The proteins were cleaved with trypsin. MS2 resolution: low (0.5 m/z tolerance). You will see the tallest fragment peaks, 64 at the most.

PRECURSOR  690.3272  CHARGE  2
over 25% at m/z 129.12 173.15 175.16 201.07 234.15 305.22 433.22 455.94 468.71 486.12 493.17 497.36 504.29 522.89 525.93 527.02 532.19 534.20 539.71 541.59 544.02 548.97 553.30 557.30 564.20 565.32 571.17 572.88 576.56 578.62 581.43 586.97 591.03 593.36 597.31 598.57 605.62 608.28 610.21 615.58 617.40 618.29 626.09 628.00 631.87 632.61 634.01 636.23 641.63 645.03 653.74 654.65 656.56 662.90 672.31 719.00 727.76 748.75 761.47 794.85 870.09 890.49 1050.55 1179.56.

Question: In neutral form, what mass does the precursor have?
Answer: Neutral mass: 1378.640 Da; formula: (m/z − 1.00728) × 2.

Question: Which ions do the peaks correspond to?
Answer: y2 +SK = 234.15 | y3 +A = 305.22 | y4 +K = 433.22 | y5 +A = 504.29 | y6 +Q = 632.61 | y7 +E = 761.47 | y8 +E = 890.49 | y9 +C(cam) = 1050.55 | y9^2 = 525.93 | y10 +E = 1179.56 | y11^2 +S = 634.01 | b2 +LS = 201.07 | y1-18 = 129.12 | a2 = 173.15

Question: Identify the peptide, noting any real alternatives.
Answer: LSEC(cam)EEQAKASK (0.99)

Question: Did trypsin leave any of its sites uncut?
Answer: The enzyme failed to cut after K9, giving a count of 1.